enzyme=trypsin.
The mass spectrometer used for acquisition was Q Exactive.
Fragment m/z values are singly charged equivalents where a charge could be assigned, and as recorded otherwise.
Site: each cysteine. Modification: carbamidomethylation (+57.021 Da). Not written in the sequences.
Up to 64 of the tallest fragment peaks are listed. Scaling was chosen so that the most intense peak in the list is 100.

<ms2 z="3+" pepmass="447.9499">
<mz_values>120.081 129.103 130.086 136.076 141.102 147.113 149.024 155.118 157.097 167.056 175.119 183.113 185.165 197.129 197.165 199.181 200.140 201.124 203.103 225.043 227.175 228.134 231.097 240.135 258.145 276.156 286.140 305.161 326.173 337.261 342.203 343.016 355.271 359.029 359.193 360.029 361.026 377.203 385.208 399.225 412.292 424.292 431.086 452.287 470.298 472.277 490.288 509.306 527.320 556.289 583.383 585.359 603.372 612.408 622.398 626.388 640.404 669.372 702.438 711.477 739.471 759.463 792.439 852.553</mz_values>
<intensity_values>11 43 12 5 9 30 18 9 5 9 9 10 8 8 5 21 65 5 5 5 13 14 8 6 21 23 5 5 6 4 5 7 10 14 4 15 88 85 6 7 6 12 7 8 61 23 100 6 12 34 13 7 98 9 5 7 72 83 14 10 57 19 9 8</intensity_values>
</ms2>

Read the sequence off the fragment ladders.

Charge 3+ and m/z 447.9499 put the neutral mass of the precursor at 1340.828 Da.

y ladder from the C-terminus, baseline water + proton = 19.018:
y1 147.113: +128.095 = K
y2 276.156: +129.043 = E
y3 377.203: +101.047 = T
y4 490.288: +113.085 = L/I
y5 603.372: +113.084 = L/I
y6 702.438: +99.066 = V
y7 759.463: +57.025 = G
From the final y ion to the full peptide (MH+): 582.37 = residues left unassigned

For the b series, read from the N-terminus and start from a proton (1.007):
b(n) 355.271: +354.264 = residues left unassigned
b(n) 470.298: +115.027 = D
b(n) 583.383: +113.085 = L/I
b(n) 640.404: +57.021 = G
b(n) 739.471: +99.067 = V
b(n) 852.553: +113.082 = L/I

These singly charged ions give only part of the sequence: [354.264 Da]DLGVLLTEK. Each L may be isoleucine.

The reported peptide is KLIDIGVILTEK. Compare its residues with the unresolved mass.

Gap 354.264 -> KLI (354.263)
Peptide mass: 1340.828 Da (calculated).

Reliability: 99%
Matched peaks:
  490.288 y4
  603.372 y5
  377.203 y3
  640.404 b6
  470.298 b4
  739.471 b7
  129.103 y1-H2O
  147.113 y1
  472.277 y4-H2O
  276.156 y2
  199.181 internal LI-CO
  258.145 y2-H2O
  759.463 y7
  702.438 y6
  227.175 internal LI
  583.383 b5
  130.086 y1-NH3
  711.477 a7
  355.271 b3
  612.408 a6
  852.553 b8
  452.287 b4-H2O
  231.097 internal TE
  399.225 internal IDIG
  585.359 y5-H2O
  385.208 internal DIGV
  203.103 internal TE-CO
  342.203 internal LID
  622.398 b6-H2O
  157.097 internal GV
  286.140 internal DIG
  359.193 y3-H2O
  337.261 b3-H2O